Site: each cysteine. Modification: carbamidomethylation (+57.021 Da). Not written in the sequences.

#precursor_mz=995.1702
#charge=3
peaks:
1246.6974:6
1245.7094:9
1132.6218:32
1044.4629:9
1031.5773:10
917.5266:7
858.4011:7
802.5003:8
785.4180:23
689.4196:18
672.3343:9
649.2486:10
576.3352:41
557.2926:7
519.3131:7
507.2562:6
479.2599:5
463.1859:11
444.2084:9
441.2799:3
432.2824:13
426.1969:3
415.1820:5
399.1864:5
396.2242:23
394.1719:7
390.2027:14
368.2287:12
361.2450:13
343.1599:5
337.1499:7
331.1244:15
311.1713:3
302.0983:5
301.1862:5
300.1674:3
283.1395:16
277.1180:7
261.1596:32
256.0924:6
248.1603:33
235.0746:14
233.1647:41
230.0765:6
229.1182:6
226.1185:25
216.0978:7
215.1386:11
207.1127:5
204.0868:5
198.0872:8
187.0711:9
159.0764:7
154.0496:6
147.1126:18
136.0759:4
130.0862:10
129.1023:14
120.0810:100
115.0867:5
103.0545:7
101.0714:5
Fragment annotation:
mz,ion
120.0810,imm(F)
233.1647,a2+
576.3352,y6+
248.1603,y2+
261.1596,b2+
1132.6218,y11+
226.1185,int PQ
785.4180,b7+
396.2242,int PQGI
689.4196,y7+
147.1126,y1+
283.1395,int PQG
331.1244,int TND
235.0746,int SM(+15.99)
390.2027,b3+
129.1023,y1-H2O+
361.2450,y3+
432.2824,y4+
215.1386,int IT
463.1859,int SM(+15.99)LD
1031.5773,y10+
130.0862,y1-NH3+
444.2084,int ITND
672.3343,b6+
1245.7094,y12+
187.0711,int DA
802.5003,y8+
198.0872,int TN-H2O
917.5266,y9+
216.0978,int TN
277.1180,int FE
519.3131,y5+
159.0764,int AS
230.0765,int ND
229.1182,int LD
415.1820,int LDAD
101.0714,imm(Q)
302.0983,int DAD
343.1599,int NDL
Proposed peptides: {"IFEPQGISM(+15.99)LDADASFITNDLLGSALTK": 0.99}
Mods: oxidation on M9 | Monoisotopic mass: 2982.4896 Da | Explained intensity: 83% | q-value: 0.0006 | From protein: Inter-alpha-trypsin inhibitor heavy chain H3 (Itih3, Q63416) | Protein positions: 188-215 | Organism: Rattus norvegicus | Measured neutral mass: 2982.489 Da | Termini: one end was not made by the enzyme | Stretches of unproven order: I1-F2, P4-G6, S8-F16

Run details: Taxonomy: Rattus norvegicus. Conditions of this sample: method: nanoLC-MS/MS, data-dependent acquisition, label-free. Digestion was done with trypsin.